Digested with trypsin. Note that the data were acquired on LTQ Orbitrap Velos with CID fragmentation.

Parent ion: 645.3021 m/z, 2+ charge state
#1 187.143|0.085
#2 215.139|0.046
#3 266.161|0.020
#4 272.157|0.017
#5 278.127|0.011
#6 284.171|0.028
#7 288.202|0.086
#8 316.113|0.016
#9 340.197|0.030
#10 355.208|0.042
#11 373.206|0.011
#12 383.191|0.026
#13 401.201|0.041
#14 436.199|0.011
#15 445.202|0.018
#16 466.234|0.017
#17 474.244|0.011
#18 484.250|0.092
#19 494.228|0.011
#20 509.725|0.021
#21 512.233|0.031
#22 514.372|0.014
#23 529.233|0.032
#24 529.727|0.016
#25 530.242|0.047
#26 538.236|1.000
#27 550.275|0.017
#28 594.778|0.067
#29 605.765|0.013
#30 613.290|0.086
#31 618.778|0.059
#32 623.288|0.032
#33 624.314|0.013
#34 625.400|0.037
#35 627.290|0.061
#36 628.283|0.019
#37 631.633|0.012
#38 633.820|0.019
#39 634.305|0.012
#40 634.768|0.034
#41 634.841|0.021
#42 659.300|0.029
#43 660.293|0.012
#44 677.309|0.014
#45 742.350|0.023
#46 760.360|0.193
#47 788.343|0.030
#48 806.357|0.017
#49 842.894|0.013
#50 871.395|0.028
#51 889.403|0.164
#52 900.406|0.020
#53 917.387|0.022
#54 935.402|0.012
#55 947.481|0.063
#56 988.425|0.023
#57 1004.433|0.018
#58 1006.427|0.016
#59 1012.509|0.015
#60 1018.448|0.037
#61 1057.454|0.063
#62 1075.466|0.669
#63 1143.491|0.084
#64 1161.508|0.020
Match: TIGEEFQ[+0.9840]EAHK, firm
Elemental formula: C56H84N14O21 | Intensity explained: 83% | Backbone bonds with an ion: 10 of 10 | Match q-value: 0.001
Fragment matches:
ion	m/z
y2	284.171
y3	355.208
y4	484.250
y5	613.290
y6	760.360
y7	889.403
y7²⁺	445.202
y8	1018.448
y8²⁺	509.725
y9	1075.466
y9²⁺	538.236
y10²⁺	594.778
b2	215.139
b3	272.157
b4	401.201
b5	530.242
b6	677.309
b7	806.357
b8	935.402
b9	1006.427
b10	1143.491
y2-H2O	266.161
y4-H2O	466.234
y6-H2O	742.350
y7-H2O	871.395
y7-H2O²⁺	436.199
y9-H2O	1057.454
y9-H2O²⁺	529.233
y9-NH3²⁺	529.727
b4-H2O	383.191
b5-H2O	512.233
b6-H2O	659.300
b7-H2O	788.343
b8-H2O	917.387
b9-H2O	988.425
a2	187.143
a4	373.206
int GEE	316.113